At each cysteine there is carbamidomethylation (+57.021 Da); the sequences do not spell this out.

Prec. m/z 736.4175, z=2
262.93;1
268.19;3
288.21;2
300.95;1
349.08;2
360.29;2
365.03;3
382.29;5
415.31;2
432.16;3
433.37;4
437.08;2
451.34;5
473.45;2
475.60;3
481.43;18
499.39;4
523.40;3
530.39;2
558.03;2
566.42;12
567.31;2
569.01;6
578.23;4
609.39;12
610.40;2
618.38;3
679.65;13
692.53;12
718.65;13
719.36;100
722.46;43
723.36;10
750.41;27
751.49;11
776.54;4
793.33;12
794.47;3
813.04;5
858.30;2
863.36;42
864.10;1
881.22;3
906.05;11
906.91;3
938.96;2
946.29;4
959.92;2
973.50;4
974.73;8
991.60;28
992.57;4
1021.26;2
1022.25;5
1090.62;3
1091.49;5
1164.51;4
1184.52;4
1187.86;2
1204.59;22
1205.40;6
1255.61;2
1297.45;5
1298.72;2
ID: (+26.02)-LQNVQIALDYLR (fairly high, 90%)
Share of listed intensity explained: 56%
Backbone bonds with an ion: 9 of 11
Source protein: Plectin (PLEC, Q15149)
Organism: Homo sapiens
Observed mass: 1470.820 Da
Peak annotations: 268.19 [b2], 288.21 [y2], 382.29 [b3], 433.37 [y3-H2O], 451.34 [y3], 481.43 [b4], 566.42 [y4], 567.31 [y4 isotope], 609.39 [b5], 610.40 [b5 isotope], 679.65 [y5], 722.46 [b6], 723.36 [b6 isotope], 750.41 [y6], 751.49 [y6 isotope], 776.54 [b7-NH3], 793.33 [b7], 794.47 [b7 isotope], 863.36 [y7], 973.50 [y8-H2O], 991.60 [y8], 992.57 [y8 isotope], 1090.62 [y9], 1184.52 [b10], 1204.59 [y10], 1205.40 [y10 isotope]

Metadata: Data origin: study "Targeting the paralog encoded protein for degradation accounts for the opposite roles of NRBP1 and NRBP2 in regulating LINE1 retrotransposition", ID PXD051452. The sample was prepared from Homo sapiens. Recorded for this sample: strain: MCF-7; material: cells; extract: immunoprecipitate, in-gel trypsin digest. The digestion used trypsin. Fragment m/z values are accurate only to about 0.5.